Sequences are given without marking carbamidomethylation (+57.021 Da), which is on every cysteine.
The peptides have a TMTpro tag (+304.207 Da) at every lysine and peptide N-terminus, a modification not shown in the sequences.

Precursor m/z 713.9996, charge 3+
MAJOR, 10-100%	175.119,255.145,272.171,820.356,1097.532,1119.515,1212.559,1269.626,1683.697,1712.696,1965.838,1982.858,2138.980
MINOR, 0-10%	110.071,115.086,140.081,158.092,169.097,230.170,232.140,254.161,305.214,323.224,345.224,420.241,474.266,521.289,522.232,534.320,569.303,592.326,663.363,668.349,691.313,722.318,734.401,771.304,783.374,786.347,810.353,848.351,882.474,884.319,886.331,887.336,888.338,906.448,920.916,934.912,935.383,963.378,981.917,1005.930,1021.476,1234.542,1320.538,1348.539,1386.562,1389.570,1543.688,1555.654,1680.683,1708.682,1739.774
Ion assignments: {"y1": 175.12, "y2": 272.17, "y5": 569.30, "y10": 1097.53, "y11": 1234.54, "y16²⁺": 810.35, "b2": 521.29, "b3": 592.33, "b4": 663.36, "b5": 734.40, "b7": 906.45, "b15": 1739.77, "y1-NH3": 158.09, "y2-H2O": 254.16, "y2-NH3": 255.15, "y13-NH3": 1389.57, "tag ion": 305.21}
Candidate: SEAAAGDDGSQQQPAEPR with a sodium ion in place of a proton (+21.982 Da); the site is not settled (90%)
Protein match: Myelin expression factor 2 (Myef2, Q8C854); Position in protein: 7-24

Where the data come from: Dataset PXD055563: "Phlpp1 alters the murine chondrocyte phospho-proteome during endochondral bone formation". The material is from Mus musculus. The sample: material: chondrocytes; extract: total protein (unenriched); fraction: 01. The digest was prepared with trypsin. Acquisition instrument: Orbitrap Fusion Lumos.